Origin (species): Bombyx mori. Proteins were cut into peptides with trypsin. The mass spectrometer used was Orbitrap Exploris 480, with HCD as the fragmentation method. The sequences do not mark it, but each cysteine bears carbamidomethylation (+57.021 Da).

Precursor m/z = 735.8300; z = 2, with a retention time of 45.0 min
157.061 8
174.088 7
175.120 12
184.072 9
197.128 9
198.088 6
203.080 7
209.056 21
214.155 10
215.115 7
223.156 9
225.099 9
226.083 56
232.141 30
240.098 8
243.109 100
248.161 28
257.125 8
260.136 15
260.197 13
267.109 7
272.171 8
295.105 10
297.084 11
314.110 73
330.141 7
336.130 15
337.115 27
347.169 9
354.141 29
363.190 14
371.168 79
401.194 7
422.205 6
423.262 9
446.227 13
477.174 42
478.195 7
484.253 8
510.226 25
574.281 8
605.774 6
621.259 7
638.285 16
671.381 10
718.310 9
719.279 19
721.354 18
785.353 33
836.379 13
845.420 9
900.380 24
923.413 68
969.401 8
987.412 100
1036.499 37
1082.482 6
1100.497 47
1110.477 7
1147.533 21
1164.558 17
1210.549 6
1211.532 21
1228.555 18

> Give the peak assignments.
| m/z | ion |
|---|---|
| 215.115 | a2 |
| 225.099 | b2-18 |
| 226.083 | b2-17 |
| 243.109 | b2 |
| 248.161 | y2 |
| 257.125 | int(QQ) |
| 354.141 | b3-17 |
| 363.190 | y3 |
| 371.168 | b3 |
| 446.227 | y4-64 |
| 478.195 | int(SDFQ) |
| 484.253 | b4 |
| 510.226 | y4 |
| 574.281 | y5-64 |
| 605.774 | y10-18(2+) |
| 621.259 | y5-17 |
| 638.285 | y5 |
| 721.354 | y6-64 |
| 785.353 | y6 |
| 836.379 | y7-64 |
| 900.380 | y7 |
| 923.413 | y8-64 |
| 969.401 | y8-18 |
| 987.412 | y8 |
| 1036.499 | y9-64 |
| 1082.482 | y9-18 |
| 1100.497 | y9 |
| 1164.558 | y10-64 |
| 1210.549 | y10-18 |
| 1211.532 | y10-17 |
| 1228.555 | y10 |

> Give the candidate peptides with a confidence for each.
NQQISDFQM(ox)DTK (99%)

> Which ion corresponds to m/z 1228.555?
m/z 1228.555: y10, the last 10 residues (QISDFQMDTK), charge 1+.